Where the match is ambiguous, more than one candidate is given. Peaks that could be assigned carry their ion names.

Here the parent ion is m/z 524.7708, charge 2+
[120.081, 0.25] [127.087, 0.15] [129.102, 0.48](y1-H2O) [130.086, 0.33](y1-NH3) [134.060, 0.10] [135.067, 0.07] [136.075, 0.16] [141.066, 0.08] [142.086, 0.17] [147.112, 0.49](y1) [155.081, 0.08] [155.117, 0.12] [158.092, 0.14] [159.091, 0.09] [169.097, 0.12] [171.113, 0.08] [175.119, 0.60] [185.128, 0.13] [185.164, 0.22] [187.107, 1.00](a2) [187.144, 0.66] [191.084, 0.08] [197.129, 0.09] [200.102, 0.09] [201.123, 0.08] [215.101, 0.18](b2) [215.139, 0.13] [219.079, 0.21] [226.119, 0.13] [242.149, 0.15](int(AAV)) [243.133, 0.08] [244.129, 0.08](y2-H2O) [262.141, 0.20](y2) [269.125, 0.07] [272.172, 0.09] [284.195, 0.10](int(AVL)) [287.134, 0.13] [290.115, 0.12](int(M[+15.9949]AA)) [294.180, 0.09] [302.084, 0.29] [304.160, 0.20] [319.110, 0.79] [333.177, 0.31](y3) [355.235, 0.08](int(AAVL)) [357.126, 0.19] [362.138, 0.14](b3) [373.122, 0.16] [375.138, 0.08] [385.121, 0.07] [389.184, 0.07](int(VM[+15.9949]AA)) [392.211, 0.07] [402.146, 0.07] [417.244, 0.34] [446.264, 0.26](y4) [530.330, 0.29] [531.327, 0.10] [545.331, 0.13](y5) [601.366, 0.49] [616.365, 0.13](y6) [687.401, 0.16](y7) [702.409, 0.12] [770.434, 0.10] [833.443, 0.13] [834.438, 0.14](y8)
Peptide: DVM[+15.9949]AAVLADK
Estimated confidence: confident, 99%
Other contenders: -
PTMs: oxidation on M3; Calculated mass: 1047.5270 Da; Error: +0.0 ppm; Intensity explained: 36%; Bonds covered: 8 of 9; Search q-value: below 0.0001; Observed mass: 1047.527 Da; Order not fixed by the main ion series: D1-V2

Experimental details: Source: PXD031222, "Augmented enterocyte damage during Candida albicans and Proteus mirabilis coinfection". Species listed for the study: Candida albicans and Proteus mirabilis HI4320. Proteolysis: trypsin. Instrument = Q Exactive HF.